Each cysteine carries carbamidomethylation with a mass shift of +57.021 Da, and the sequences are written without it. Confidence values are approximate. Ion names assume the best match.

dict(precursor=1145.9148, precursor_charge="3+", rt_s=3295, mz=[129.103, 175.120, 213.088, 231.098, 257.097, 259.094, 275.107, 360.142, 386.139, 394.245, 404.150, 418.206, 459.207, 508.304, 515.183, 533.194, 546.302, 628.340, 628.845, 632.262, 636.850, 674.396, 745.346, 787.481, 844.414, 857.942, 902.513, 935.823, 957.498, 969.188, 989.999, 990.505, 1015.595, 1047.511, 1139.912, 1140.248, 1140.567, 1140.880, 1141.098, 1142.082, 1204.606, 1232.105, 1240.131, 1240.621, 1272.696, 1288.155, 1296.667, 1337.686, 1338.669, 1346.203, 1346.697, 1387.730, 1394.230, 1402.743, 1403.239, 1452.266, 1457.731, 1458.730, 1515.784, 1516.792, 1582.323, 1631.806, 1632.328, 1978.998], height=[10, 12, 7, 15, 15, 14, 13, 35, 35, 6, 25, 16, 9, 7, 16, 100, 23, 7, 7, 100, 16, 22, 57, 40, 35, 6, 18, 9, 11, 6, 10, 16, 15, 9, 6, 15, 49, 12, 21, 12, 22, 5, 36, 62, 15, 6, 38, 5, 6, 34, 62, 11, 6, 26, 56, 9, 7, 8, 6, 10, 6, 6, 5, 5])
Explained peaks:
175.120: y1 +R
418.206: y3 +NE
546.302: y4 +K
674.396: y5 +K
787.481: y6 +I
394.245: y6^2
902.513: y7 +D
1015.595: y8 +L
508.304: y8^2
1272.696: y10 +QE
636.850: y10^2
1387.730: y11 +D
1515.784: y12 +Q
857.942: y14^2 +AQ
1978.998: y16 +YT
989.999: y16^2
1047.511: y17^2 +D
1140.567: y18^2 +W
1204.606: y19^2 +K
1240.131: y20^2 +A
1296.667: y21^2 +I
1346.203: y22^2 +V
1402.743: y23^2 +I
1452.266: y24^2 +V
1516.792: y25^2 +E
275.107: b2 +(ac)-MT
404.150: b3 +E
533.194: b4 +E
632.262: b5 +V
745.346: b6 +I
844.414: b7 +V
957.498: b8 +I
1457.731: b12
628.340: y10-NH3^2
1288.155: y21-NH3^2
1337.686: y22-NH3^2
1394.230: y23-NH3^2
257.097: b2-H2O
386.139: b3-H2O
515.183: b4-H2O
1139.912: precursor-H2O^3
1140.248: precursor-NH3^3
213.088: internal TE-H2O
231.098: internal TE
259.094: internal EE
360.142: internal TEE
459.207: internal TEEV
628.845: y10-NH3^2+i
990.505: y16^2+i
1346.697: y22^2+i
1403.239: y23^2+i
1458.730: b12+i
Proposed peptides: {"(ac)-MTEEVIVIAKWDYTAQQDQELDIKKNER": 0.99}
Modifications: acetylation on the N-terminus
Molecular formula: C150H239N39O51S
Calculated mass: 3434.7028 Da
Precursor error: +5.8 ppm
Matched intensity: 88%
Protein: Cytoplasmic protein NCK2 (NCK2, O43639)
Protein positions: 1-28
Organism: Homo sapiens
Observed mass: 3434.723 Da
Order not shown by the fragments: M1-T2, Y13-T14, A15-Q16, Q19-E20, N26-E27

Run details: organism=Homo sapiens. Peptides were produced with trypsin as the protease. The method of fragmentation was HCD.